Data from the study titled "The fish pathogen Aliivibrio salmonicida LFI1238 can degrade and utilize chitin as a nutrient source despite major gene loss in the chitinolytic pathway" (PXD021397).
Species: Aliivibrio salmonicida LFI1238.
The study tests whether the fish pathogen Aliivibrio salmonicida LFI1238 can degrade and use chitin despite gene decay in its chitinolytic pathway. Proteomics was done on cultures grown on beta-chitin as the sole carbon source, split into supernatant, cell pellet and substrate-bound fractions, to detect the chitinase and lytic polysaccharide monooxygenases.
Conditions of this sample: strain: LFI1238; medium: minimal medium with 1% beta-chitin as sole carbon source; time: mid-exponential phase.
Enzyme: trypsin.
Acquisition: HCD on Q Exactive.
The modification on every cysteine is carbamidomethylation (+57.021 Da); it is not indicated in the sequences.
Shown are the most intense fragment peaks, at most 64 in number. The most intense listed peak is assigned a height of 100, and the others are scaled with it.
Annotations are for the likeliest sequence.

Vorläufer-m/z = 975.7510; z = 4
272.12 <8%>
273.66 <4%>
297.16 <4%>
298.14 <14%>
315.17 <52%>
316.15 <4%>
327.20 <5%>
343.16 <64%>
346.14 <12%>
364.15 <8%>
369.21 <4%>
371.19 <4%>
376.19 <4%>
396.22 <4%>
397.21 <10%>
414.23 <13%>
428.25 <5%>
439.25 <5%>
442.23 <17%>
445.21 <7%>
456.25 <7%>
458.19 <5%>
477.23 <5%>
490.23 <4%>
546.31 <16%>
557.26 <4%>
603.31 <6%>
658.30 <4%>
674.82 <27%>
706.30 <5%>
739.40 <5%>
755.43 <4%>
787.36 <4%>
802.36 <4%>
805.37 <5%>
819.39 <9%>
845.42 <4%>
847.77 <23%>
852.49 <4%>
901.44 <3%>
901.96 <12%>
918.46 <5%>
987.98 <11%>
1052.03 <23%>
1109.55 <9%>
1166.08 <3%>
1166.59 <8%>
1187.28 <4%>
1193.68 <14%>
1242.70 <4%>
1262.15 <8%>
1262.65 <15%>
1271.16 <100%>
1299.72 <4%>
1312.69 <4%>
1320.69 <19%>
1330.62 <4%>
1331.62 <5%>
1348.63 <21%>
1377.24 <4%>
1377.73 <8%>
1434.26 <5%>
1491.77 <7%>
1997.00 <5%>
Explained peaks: 546.31 y4, 273.66 y4++, 1348.63 y12, 674.82 y12++, 845.42 y15++ +IID, 901.96 y16++ +I, 987.98 y18++ +GD, 1052.03 y19++ +K, 1109.55 y20++ +D, 1166.08 y21++ +L, 1271.16 y23++ +PL, 847.77 y23+++, 1320.69 y24++ +V, 1377.24 y25++ +L, 1434.26 y26++ +N, 1491.77 y27++ +D, 343.16 b4, 442.23 b5 +V, 557.26 b6 +D, 658.30 b7 +T, 805.37 b8 +F, 918.46 b9 +I, 1330.62 y12-H2O, 1331.62 y12-NH3, 1262.15 y23-H2O++, 1262.65 y23-NH3++, 787.36 b8-H2O, 315.17 a4, 414.23 a5, 272.12 internal-GDV, 298.14 internal-VDT-H2O, 316.15 internal-VDT, 327.20 internal-NLV, 346.14 internal-DTF-H2O, 364.15 internal-DTF, 371.19 internal-GDVV, 376.19 internal-FID, 439.25 internal-PLLD, 456.25 internal-IDNL, 477.23 internal-DTFI, 490.23 internal-FIDN, 1166.59 y21++ iso1, 1377.73 y25++ iso1
Suggested sequence: AGDVVDTFIDNLVPLLDKGDIIIDGGNTNFPDTNRR
Estimated confidence: 99%
Runners-up: none
Modified residues: none | Chemical formula: C170H271N47O58 | Explained intensity: 84% | Bonds covered: 18 of 35 | Protein's organism: Aliivibrio salmonicida | Measured neutral mass: 3898.975 Da | Residues whose order the peaks leave open: A1-V4, P14-L15, G19-D20, I22-D24, G25-D32, T33-R36